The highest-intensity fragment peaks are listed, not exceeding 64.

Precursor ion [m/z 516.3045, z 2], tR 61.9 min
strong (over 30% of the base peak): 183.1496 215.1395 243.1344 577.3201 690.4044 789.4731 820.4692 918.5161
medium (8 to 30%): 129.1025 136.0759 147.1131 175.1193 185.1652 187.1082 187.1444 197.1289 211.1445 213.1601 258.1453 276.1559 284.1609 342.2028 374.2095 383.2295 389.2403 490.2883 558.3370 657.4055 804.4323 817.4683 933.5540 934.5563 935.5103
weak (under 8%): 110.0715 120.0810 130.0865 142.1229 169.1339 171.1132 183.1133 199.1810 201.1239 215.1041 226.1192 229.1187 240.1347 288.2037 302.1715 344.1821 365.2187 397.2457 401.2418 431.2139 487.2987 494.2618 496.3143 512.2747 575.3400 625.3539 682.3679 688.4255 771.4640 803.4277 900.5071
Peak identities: 147.1131 y1, 276.1559 y2, 389.2403 y3, 490.2883 y4, 577.3201 y5, 690.4044 y6, 789.4731 y7, 918.5161 y8, 243.1344 b2, 342.2028 b3, 129.1025 y1-H2O, 130.0865 y1-NH3, 258.1453 y2-H2O, 771.4640 y7-H2O, 900.5071 y8-H2O, 625.3539 b6-H2O, 215.1395 a2, 183.1133 int LS-H2O, 185.1652 int VL-CO, 201.1239 int LS, 213.1601 int VL, 229.1187 int EV, 284.1609 int LST-H2O, 302.1715 int LST, 344.1821 int TIE, 401.2418 int VLST, 431.2139 int STIE
Rank 1: LEVLSTIEK [0.99]
Molecular formula: C46H82N10O16
Monoisotopic mass: 1030.5910 Da
Explained intensity: 64%
Bond coverage: 8 of 8
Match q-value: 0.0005
Source protein: PAT1 homolog 2 (patl2, E7FAC4)
Position in protein: 470-478
Protein's organism: Danio rerio
Residues whose order the peaks leave open: none

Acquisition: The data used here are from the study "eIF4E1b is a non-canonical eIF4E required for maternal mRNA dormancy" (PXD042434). The biological source of the sample is Danio rerio. Protease: trypsin. Fragmentation type: HCD.